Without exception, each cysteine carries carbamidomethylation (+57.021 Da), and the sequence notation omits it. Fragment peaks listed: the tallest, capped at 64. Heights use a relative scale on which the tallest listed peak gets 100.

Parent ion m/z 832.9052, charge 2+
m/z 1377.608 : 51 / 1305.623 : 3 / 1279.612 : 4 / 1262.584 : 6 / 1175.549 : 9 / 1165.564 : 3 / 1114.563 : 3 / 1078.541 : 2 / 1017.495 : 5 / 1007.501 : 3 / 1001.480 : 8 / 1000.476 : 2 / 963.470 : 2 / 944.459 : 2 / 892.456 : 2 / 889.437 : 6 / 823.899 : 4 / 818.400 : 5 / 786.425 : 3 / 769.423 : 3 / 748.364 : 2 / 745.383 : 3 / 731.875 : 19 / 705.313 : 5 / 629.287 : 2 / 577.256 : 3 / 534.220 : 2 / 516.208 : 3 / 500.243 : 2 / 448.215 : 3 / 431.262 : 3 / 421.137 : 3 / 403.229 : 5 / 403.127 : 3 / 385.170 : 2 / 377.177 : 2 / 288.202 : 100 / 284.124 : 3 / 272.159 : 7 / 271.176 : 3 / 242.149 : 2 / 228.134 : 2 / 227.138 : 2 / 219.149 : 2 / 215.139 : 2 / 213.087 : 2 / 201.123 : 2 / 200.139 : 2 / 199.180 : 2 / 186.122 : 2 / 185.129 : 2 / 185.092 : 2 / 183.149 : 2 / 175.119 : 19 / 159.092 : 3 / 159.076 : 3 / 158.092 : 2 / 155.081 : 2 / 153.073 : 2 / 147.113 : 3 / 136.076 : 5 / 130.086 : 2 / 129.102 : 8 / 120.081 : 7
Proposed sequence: SDMSLIGTWRDDIR
Match confidence: 90%
Modified residues: none; Precursor error: -1.8 ppm; Explained intensity: 66%; Precursor neutral mass: 1663.796 Da; Order not fixed by the main ion series: S1-D2, M3-S4, I6-D11
Fragment annotation:
| m/z | ion |
|---|---|
| 175.119 | y1 |
| 288.202 | y2 |
| 403.229 | y3 |
| 731.875 | y12++ |
| 421.137 | b4 |
| 534.220 | b5 |
| 1262.584 | b11 |
| 1377.608 | b12 |
| 158.092 | y1-NH3 |
| 271.176 | y2-NH3 |
| 500.243 | y4-H2O |
| 944.459 | y7-NH3 |
| 1001.480 | y8-NH3 |
| 1114.563 | y9-NH3 |
| 403.127 | b4-H2O |
| 516.208 | b5-H2O |
| 823.899 | precursor-H2O++ |
| 159.076 | internal-GT |
| 201.123 | internal-SL |
| 272.159 | internal-IGT |
| 159.092 | immonium W |

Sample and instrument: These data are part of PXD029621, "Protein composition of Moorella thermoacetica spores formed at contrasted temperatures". The biological material was derived from Moorella thermoacetica ATCC 39073. Recorded for this sample: strain: ATCC 39073; material: spores; treatment: sporulation at 55 °C; medium: meat liver agar; extract: total spore protein extract. Enzyme: trypsin. Note that the data were acquired on Exactive Plus with HCD fragmentation.